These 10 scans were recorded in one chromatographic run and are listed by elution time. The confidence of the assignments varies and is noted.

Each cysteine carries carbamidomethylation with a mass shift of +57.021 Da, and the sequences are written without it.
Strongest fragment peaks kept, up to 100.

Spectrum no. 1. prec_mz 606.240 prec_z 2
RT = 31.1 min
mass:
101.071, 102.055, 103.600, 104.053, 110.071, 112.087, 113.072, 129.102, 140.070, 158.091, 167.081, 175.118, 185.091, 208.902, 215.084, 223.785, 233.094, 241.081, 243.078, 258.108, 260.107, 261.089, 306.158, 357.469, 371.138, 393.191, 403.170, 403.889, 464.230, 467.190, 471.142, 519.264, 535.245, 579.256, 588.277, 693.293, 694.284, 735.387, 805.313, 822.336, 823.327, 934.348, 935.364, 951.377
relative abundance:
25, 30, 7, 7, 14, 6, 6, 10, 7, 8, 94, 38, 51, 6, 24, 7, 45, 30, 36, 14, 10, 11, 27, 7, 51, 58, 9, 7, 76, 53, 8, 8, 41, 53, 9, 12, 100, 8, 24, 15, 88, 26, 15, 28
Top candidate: EMQEN(deam)DASMR (prob. 99%)
Protein: Cytochrome b-c1 complex subunit 1, mitochondrial (UQCRC1, P31930) | Order not fixed by the main ion series: E1-M2
Peak identities: y1 at 175.118, y2 at 306.158, y3 at 393.191, y4 at 464.230, y5 at 579.256, y6 at 694.284, y7 at 823.327, y8 at 951.377, b2 at 261.089, y1-NH3 at 158.091, y7-H2O at 805.313, y8-NH3 at 934.348, y8-H2O 2+ at 467.190, b2-H2O at 243.078, b3-H2O at 371.138, a1 at 102.055, a2 at 233.094, int QE at 258.108, int MQ at 260.107, imm Q at 101.071, imm M at 104.053, imm R-NH3 at 112.087

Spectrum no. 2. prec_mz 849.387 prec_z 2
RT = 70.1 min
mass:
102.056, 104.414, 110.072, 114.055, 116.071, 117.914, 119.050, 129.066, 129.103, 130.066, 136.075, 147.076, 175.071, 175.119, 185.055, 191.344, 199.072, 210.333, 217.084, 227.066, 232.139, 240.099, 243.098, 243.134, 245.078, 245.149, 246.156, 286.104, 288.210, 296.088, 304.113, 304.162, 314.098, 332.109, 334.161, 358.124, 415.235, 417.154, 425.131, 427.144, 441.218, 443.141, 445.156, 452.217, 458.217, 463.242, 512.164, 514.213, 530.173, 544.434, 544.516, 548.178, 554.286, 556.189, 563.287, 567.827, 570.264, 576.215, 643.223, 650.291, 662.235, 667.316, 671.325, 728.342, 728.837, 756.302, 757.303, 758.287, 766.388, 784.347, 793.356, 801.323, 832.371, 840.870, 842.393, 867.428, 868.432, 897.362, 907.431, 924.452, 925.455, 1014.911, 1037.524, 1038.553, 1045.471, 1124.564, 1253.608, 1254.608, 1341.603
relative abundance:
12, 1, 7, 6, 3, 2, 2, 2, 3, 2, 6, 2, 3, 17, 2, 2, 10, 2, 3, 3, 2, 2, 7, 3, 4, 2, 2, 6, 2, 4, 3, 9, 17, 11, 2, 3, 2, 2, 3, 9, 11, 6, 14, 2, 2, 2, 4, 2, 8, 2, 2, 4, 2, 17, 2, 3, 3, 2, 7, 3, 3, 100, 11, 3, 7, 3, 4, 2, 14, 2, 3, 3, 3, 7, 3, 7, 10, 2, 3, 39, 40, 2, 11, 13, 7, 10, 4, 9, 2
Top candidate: (carb)-AENSESLGTVPEHER (prob. 90%)
Protein: Exocyst complex component 6 (EXOC6, Q8TAG9) | Order not fixed by the main ion series: A1-S4
Peak identities: y1 at 175.119, y2 at 304.162, y3 at 441.218, y4 at 570.264, y5 at 667.316, y6 at 766.388, y7 at 867.428, y8 at 924.452, y9 at 1037.524, y10 at 1124.564, y11 at 1253.608, y5-NH3 at 650.291, y8-NH3 at 907.431, b6-H2O at 643.223, b7-NH3 at 757.303, p-NH3 2+ at 840.870, int SE-H2O at 199.072, int SE at 217.084, int SES-H2O at 286.104, int SES at 304.113, imm E at 102.056, imm H at 110.072, y8 M+1 at 925.455

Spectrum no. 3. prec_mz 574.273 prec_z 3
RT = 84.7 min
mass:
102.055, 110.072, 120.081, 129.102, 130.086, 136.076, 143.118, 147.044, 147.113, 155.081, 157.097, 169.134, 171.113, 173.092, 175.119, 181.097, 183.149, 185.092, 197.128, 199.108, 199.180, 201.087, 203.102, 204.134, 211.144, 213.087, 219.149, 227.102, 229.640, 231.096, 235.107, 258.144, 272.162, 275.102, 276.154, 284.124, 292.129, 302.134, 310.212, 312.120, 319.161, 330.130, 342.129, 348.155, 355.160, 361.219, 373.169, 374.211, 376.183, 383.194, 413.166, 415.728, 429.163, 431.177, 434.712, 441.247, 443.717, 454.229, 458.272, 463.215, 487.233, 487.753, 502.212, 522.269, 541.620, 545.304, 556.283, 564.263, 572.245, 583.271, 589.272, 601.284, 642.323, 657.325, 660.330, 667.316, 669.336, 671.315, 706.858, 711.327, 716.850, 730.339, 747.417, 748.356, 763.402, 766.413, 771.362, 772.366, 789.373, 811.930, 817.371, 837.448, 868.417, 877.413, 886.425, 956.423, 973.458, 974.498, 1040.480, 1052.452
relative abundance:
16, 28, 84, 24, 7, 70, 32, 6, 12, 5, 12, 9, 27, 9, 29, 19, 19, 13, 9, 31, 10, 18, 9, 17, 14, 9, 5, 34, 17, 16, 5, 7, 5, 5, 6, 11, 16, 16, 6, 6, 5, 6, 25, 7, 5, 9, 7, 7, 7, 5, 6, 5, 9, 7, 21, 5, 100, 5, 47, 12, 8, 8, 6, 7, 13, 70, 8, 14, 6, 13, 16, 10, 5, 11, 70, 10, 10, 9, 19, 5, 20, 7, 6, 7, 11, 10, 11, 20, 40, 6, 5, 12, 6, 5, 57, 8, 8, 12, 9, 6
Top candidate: VATEAEFSPEDSPSVR (prob. 99%)
Protein: Phosphoinositide 3-kinase adapter protein 1 (PIK3AP1, Q6ZUJ8) | Order not fixed by the main ion series: V1-A2, E4-E6, S14-V15
Peak identities: y1 at 175.119, y3 at 361.219, y4 at 458.272, y4 2+ at 229.640, y5 at 545.304, y6 at 660.330, y7 at 789.373, y8 at 886.425, y8 2+ at 443.717, y9 at 973.458, y9 2+ at 487.233, b2 at 171.113, b3 at 272.162, b6 at 601.284, b7 at 748.356, y4-NH3 at 441.247, y6-H2O at 642.323, y7-H2O at 771.362, y8-H2O at 868.417, y8-H2O 2+ at 434.712, y9-NH3 at 956.423, b4-H2O at 383.194, b5-H2O at 454.229, b6-H2O at 583.271, b7-H2O at 730.339, b8-H2O at 817.371, a2 at 143.118, int AT-H2O at 155.081, int SP-CO at 157.097, int AT at 173.092, int SP at 185.092, int PE-CO at 199.108, int EA at 201.087, int TE-CO at 203.102, int TE-H2O at 213.087, int PE at 227.102, int TE at 231.096, int FS at 235.107, int ATE-H2O at 284.124, int ATE at 302.134, int EAE-H2O at 312.120, int EAE at 330.130, int PED at 342.129, int AEF at 348.155, int ATEA at 373.169, int SPED at 429.163, int TEAE at 431.177, imm E at 102.055, imm F at 120.081

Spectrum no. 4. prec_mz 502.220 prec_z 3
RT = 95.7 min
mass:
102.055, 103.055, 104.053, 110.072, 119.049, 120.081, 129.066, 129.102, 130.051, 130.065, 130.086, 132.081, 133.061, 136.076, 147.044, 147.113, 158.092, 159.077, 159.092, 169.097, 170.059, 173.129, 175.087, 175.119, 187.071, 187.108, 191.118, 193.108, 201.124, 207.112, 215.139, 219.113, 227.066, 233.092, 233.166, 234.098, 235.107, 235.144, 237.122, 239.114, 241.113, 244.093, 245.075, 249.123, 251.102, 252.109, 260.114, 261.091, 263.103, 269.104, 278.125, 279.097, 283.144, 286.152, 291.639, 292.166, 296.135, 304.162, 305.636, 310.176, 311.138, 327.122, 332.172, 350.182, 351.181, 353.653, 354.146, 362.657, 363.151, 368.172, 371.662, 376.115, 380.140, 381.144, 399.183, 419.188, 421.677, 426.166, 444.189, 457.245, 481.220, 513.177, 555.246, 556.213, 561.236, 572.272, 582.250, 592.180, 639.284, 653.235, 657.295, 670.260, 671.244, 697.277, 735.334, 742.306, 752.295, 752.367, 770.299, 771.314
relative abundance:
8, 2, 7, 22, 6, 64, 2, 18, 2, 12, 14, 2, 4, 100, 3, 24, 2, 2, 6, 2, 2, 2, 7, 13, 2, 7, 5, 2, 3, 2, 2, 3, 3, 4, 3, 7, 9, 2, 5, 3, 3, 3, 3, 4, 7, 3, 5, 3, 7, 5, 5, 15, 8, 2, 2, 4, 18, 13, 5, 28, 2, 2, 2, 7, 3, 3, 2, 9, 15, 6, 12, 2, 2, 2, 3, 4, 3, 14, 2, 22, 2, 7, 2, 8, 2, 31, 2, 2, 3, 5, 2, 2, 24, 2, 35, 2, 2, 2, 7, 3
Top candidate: GTHMEN(deam)VYDFYK (prob. 99%)
Protein: Hydroxymethylglutaryl-CoA synthase, mitochondrial (HMGCS2, P54868) | Order not fixed by the main ion series: G1-T2, M4-E5
Peak identities: y1 at 147.113, y2 at 310.176, y3 at 457.245, y4 at 572.272, y5 at 735.334, y5 2+ at 368.172, b2 at 159.077, b3 at 296.135, b5 at 556.213, b6 at 671.244, y1-H2O at 129.102, y1-NH3 at 130.086, y2-H2O at 292.166, y4-NH3 at 555.246, b3-H2O at 278.125, b6-H2O at 653.235, b6-H2O 2+ at 327.122, b7-H2O at 752.295, int EN(deam)-H2O at 227.066, int DF-CO at 235.107, int TH at 239.114, int EN(deam) at 245.075, int YD-CO at 251.102, int ME at 261.091, int DF at 263.103, int YD at 279.097, int FY-CO at 283.144, int FY at 311.138, int MEN(deam) at 376.115, int YDF at 426.166, int HMEN(deam) at 513.177, imm E at 102.055, imm M at 104.053, imm H at 110.072, imm F at 120.081, imm Y at 136.076

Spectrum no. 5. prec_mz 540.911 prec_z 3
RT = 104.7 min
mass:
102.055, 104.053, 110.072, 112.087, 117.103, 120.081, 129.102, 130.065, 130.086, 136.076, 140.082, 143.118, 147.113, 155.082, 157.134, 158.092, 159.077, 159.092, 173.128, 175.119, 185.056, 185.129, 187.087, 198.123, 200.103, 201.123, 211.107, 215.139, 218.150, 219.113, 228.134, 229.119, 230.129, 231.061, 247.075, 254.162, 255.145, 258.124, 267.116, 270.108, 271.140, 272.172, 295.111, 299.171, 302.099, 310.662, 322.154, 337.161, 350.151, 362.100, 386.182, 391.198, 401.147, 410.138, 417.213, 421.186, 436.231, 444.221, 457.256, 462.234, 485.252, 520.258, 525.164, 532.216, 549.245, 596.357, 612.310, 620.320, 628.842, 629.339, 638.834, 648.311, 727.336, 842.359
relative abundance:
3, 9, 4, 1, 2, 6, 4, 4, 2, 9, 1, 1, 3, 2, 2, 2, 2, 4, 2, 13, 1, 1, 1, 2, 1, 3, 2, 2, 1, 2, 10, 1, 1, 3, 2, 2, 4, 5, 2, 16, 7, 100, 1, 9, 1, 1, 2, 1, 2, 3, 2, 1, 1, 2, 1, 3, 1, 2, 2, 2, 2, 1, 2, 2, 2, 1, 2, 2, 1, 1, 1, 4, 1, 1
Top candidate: VQAWYMDDAPGDPR (prob. 99%)
Protein: Acireductone dioxygenase (ADI1, Q9BV57) | Order not fixed by the main ion series: V1-Q2, G11-D12
Peak identities: y1 at 175.119, y2 at 272.172, y4 at 444.221, y5 2+ at 271.140, y6 at 612.310, y7 at 727.336, y8 at 842.359, b2 at 228.134, b3 at 299.171, b4 at 485.252, b5 at 648.311, y1-NH3 at 158.092, y2-H2O at 254.162, y2-NH3 at 255.145, b2-NH3 at 211.107, a4 at 457.256, a5 at 620.320, int PG at 155.082, int QA at 200.103, int AW-CO at 230.129, int DD at 231.061, int MD at 247.075, int AW at 258.124, int YM-CO at 267.116, int PGD at 270.108, int YM at 295.111, int DDA at 302.099, int WY-CO at 322.154, int WY at 350.151, int MDD at 362.100, int QAW at 386.182, int YMD at 410.138, int AWY at 421.186, int YMDD at 525.164, int QAWY at 549.245, imm M at 104.053, imm R-NH3 at 112.087, imm Y at 136.076, imm W at 159.092

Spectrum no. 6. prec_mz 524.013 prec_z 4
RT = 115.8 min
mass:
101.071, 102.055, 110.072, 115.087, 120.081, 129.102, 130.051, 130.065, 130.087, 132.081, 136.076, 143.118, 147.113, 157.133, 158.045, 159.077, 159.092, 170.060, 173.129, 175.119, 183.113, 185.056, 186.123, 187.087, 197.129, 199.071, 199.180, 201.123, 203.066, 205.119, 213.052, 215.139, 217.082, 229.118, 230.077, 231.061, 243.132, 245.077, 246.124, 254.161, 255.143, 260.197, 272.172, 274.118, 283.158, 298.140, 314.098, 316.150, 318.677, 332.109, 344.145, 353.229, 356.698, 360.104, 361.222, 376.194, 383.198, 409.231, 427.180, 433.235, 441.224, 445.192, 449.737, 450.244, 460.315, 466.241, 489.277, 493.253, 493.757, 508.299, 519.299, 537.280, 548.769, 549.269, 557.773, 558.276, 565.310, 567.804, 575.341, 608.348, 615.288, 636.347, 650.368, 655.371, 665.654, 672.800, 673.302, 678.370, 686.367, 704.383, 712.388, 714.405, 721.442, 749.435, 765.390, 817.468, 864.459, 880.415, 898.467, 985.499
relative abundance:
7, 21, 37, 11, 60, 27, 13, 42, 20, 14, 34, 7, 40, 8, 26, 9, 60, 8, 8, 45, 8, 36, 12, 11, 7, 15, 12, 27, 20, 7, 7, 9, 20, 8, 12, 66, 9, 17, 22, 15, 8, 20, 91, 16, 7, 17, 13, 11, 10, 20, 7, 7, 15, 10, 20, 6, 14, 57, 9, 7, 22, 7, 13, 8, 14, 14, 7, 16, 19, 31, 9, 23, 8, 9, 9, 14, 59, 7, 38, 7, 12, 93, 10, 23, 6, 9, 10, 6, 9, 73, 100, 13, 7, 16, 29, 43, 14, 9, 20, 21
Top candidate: VPRPDALDN(deam)ESWGFVHPR (prob. 99%)
Protein: Reticulophagy regulator 3 (RETREG3, Q86VR2) | Order not fixed by the main ion series: V1-P2, P4-D5
Peak identities: y1 at 175.119, y2 at 272.172, y3 at 409.231, y3 2+ at 205.119, y4 at 508.299, y5 at 655.371, y6 at 712.388, y6 2+ at 356.698, y7 at 898.467, y7 2+ at 449.737, y8 at 985.499, y8 2+ at 493.253, y9 2+ at 557.773, y10 2+ at 615.288, y11 2+ at 672.800, b2 at 197.129, b3 at 353.229, b5 at 565.310, b5 2+ at 283.158, b6 at 636.347, b6 2+ at 318.677, b7 at 749.435, b8 at 864.459, y2-H2O at 254.161, y2-NH3 at 255.143, y7-NH3 2+ at 441.224, y9-H2O 2+ at 548.769, a6 at 608.348, int ES-H2O at 199.071, int LD-CO at 201.123, int DN(deam)-CO at 203.066, int ES at 217.082, int LD at 229.118, int DN(deam) at 231.061, int N(deam)E at 245.077, int SW-CO at 246.124, int SW at 274.118, int N(deam)ES-H2O at 314.098, int N(deam)ES at 332.109, int LDN(deam) at 344.145, int DN(deam)E at 360.104, int PRPD at 466.241, int PRPDA at 537.280, imm E at 102.055, imm H at 110.072, imm F at 120.081, imm W at 159.092, y8 2+ M+1 at 493.757, y9-H2O 2+ M+1 at 549.269, y11 2+ M+1 at 673.302

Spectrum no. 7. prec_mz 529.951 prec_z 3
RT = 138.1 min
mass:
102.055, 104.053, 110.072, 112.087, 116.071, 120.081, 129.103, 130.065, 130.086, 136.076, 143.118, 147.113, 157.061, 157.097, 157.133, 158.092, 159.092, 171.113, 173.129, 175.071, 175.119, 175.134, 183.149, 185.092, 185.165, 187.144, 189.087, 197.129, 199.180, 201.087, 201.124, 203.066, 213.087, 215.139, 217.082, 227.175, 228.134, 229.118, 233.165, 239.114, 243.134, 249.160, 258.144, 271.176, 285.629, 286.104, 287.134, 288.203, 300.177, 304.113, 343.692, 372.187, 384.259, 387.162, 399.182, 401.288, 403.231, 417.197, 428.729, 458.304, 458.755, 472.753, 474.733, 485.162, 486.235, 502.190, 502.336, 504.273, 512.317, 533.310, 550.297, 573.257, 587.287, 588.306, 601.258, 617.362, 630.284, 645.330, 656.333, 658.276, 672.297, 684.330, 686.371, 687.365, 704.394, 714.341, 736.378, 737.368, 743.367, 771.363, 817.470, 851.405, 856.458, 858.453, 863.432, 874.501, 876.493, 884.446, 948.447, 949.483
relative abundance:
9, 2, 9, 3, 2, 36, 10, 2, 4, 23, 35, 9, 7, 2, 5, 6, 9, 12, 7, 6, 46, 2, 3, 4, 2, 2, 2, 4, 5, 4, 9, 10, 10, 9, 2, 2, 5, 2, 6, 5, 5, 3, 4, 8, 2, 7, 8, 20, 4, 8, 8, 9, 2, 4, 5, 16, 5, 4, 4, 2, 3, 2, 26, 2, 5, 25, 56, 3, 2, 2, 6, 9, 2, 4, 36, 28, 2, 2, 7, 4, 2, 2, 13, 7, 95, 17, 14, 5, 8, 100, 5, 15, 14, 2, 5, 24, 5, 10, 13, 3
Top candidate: N(deam)DRDVLGISDTLIR (prob. 99%)
Protein: Cystathionine gamma-lyase (CTH, P32929) | Order not fixed by the main ion series: N1-R3
Peak identities: y1 at 175.119, y2 at 288.203, y3 at 401.288, y4 at 502.336, y5 at 617.362, y6 at 704.394, y7 at 817.470, y8 at 874.501, b3 at 387.162, b4 at 502.190, b5 at 601.258, b6 at 714.341, b7 at 771.363, b8 at 884.446, y1-NH3 at 158.092, y2-NH3 at 271.176, y3-NH3 at 384.259, y5-H2O 2+ at 300.177, y6-NH3 at 687.365, y6-H2O 2+ at 343.692, b4-NH3 at 485.162, a2 at 203.066, a7 at 743.367, a8 at 856.458, int LG-CO at 143.118, int LG at 171.113, int IS-CO at 173.129, int TL-CO at 187.144, int DT-CO at 189.087, int TL-H2O at 197.129, int LI-CO at 199.180, int IS at 201.124, int TL at 215.139, int DT at 217.082, int LI at 227.175, int GIS at 258.144, int SDT-H2O at 286.104, int SDT at 304.113, int ISDT at 417.197, imm R-NH3 at 112.087

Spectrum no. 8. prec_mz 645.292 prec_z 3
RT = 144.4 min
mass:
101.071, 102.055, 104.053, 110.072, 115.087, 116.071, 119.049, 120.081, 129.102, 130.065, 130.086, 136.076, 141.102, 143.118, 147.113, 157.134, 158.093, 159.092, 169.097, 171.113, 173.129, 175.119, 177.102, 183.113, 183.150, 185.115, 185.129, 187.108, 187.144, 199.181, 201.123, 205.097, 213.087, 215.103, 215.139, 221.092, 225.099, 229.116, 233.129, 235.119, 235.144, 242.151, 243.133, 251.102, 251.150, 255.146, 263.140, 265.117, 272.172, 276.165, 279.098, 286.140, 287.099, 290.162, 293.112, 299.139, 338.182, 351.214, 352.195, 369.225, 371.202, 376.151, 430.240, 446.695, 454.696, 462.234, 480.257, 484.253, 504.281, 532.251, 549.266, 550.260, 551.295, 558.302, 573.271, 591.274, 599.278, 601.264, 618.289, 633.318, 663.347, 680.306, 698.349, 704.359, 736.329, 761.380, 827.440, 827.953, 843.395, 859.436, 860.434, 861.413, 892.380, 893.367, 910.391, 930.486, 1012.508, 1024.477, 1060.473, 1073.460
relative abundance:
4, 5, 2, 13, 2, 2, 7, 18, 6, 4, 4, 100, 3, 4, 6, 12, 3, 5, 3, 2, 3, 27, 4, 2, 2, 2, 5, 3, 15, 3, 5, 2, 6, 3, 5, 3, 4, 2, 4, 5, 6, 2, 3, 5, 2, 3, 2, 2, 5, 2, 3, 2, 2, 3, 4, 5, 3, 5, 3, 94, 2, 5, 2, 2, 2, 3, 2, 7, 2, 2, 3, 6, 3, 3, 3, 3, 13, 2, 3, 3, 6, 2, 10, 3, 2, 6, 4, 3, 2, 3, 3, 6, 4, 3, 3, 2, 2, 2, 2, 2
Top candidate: ALGNN(deam)FYEYYVDDPPR (prob. 65%) / ALGN(deam)NFYEYYVDDPPR (prob. 35%)
Positional isomers that this scan does not fully resolve.
Protein: GTP cyclohydrolase 1 feedback regulatory protein (GCHFR, P30047)
Peak identities for the leading candidate: y1 at 175.119, y2 at 272.172, y3 at 369.225, y3 2+ at 185.115, y4 at 484.253, y5 at 599.278, y6 at 698.349, y7 at 861.413, y8 at 1024.477, b2 at 185.129, b3 at 242.151, b6 at 618.289, b8 at 910.391, b9 at 1073.460, y1-NH3 at 158.093, y2-NH3 at 255.146, y3-H2O at 351.214, y3-NH3 at 352.195, y7-H2O at 843.395, b4-H2O at 338.182, b6-NH3 at 601.264, b8-H2O at 892.380, b8-NH3 at 893.367, a2 at 157.134, int LG-CO at 143.118, int LG at 171.113, int VD-CO at 187.108, int DP at 213.087, int VD at 215.103, int YV-CO at 235.144, int YV at 263.140, int YE-CO at 265.117, int GNN(deam) at 287.099, int YE at 293.112, imm E at 102.055, imm F at 120.081, imm Y at 136.076

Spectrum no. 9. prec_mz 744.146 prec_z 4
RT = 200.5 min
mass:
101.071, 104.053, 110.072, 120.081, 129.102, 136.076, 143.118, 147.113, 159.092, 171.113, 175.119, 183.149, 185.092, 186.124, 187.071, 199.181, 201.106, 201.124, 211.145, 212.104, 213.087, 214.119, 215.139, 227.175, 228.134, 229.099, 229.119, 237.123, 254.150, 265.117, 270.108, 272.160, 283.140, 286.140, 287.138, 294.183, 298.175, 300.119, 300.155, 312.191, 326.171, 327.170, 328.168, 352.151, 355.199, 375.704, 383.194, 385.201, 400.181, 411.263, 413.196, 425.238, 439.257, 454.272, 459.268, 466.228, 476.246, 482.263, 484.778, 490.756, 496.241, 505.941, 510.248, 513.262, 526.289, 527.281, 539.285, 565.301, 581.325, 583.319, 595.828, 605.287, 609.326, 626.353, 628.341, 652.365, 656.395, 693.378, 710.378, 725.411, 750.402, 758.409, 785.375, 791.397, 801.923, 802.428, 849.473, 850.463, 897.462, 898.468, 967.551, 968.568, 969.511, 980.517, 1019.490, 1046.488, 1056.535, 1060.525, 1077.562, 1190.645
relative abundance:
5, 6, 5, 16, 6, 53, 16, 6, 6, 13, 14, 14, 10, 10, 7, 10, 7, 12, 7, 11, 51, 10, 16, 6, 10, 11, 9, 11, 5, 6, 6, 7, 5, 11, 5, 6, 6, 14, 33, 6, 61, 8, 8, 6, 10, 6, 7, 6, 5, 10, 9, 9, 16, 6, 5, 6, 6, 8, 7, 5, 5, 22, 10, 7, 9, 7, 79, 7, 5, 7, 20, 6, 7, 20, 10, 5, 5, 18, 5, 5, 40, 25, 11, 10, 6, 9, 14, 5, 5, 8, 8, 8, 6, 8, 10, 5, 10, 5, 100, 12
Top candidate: ADIINVVN(deam)GPITYSPDILPMVGPHQGVR (prob. 98%)
Protein: Dimethylglycine dehydrogenase, mitochondrial (DMGDH, Q9UI17) | Order not fixed by the main ion series: A1-D2, I4-N5, N8-G9, P10-Y13, P15-D16, P23-H24, Q25-V27
Peak identities: y1 at 175.119, y4 at 459.268, y6 at 693.378, y7 at 750.402, y7 2+ at 375.704, y8 at 849.473, y8 2+ at 425.238, y9 at 980.517, y9 2+ at 490.756, y10 at 1077.562, y10 2+ at 539.285, y11 at 1190.645, y11 2+ at 595.828, y12 2+ at 652.365, y14 2+ at 758.409, y14 3+ at 505.941, y15 2+ at 801.923, b2 at 187.071, b3 at 300.155, b5 at 527.281, b6 at 626.353, b7 at 725.411, b9 at 897.462, y10-NH3 at 1060.525, b6-NH3 at 609.326, a3 at 272.160, int PI-CO at 183.149, int SP at 185.092, int NV-CO at 186.124, int II-CO at 199.181, int PM-CO at 201.106, int DI-CO at 201.124, int PI at 211.145, int PD at 213.087, int NV at 214.119, int IT at 215.139, int II at 227.175, int IN at 228.134, int PM at 229.099, int DI at 229.119, int TY-CO at 237.123, int VGP at 254.150, int TY at 265.117, int N(deam)GP at 270.108, int PIT-H2O at 294.183, int SPD at 300.119, int PIT at 312.191, int PDI at 326.171, int PMV at 328.168, int TYS at 352.151, int N(deam)GPI at 383.194, int PDIL at 439.257, imm Q at 101.071, imm M at 104.053, imm H at 110.072, imm Y at 136.076, y15 2+ M+1 at 802.428

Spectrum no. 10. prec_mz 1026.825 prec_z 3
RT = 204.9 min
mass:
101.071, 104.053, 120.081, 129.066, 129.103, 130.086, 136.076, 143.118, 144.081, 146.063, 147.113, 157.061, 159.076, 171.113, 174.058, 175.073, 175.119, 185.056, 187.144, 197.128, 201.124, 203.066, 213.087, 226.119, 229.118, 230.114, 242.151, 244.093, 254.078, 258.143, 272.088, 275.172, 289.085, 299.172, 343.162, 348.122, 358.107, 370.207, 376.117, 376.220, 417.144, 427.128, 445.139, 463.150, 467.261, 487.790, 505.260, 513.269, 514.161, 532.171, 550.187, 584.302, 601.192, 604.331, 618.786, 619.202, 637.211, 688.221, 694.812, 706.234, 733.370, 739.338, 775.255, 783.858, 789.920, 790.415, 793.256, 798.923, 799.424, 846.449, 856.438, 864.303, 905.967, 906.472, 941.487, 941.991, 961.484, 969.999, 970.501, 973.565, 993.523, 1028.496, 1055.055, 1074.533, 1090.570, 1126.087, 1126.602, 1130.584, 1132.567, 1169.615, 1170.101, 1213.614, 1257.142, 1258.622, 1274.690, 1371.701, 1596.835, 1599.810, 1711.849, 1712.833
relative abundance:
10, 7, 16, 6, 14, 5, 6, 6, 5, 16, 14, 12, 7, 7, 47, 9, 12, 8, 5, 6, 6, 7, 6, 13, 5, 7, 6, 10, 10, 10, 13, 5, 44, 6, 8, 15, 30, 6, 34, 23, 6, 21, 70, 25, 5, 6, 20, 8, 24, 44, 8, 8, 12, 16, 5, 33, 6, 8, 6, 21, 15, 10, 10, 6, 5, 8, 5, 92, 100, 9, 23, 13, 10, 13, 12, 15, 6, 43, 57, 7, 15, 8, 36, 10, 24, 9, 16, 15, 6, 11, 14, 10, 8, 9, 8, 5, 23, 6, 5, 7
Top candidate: (carb)-M(ox)DSSSSSSAAGLGAVDPQLQHFIEVETQK (prob. 90%)
Protein: Mitochondrial import inner membrane translocase subunit Tim8 A (TIMM8A, O60220) | Order not fixed by the main ion series: M1-S7, G11-L12, P17-L19
Peak identities: y1 at 147.113, y2 at 275.172, y3 at 376.220, y4 at 505.260, y5 at 604.331, y6 at 733.370, y7 at 846.449, y8 at 993.523, y9 at 1130.584, y10 at 1258.622, y13 at 1596.835, y13 2+ at 798.923, y14 at 1711.849, y14 2+ at 856.438, y15 2+ at 905.967, y16 2+ at 941.487, y17 2+ at 969.999, y19 2+ at 1055.055, y20 2+ at 1090.570, y21 2+ at 1126.087, y22 2+ at 1169.615, y1-H2O at 129.103, y1-NH3 at 130.086, y2-NH3 at 258.143, y13-H2O 2+ at 789.920, y13-NH3 2+ at 790.415, y17-NH3 2+ at 961.484, int SAA at 230.114, int AGL at 242.151, int AGLG at 299.172, int GAVD at 343.162, int QLQ at 370.207, int PQLQ at 467.261, imm Q at 101.071, imm M at 104.053, imm F at 120.081, y13 2+ M+1 at 799.424, y15 2+ M+1 at 906.472, y16 2+ M+1 at 941.991, y17 2+ M+1 at 970.501

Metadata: The sample comes from Homo sapiens. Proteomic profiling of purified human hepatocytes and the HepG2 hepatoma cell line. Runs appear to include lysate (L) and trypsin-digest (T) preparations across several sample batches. Sample conditions: method: Q Exactive, LC-MS/MS. enzyme=trypsin. The fragments were produced by HCD.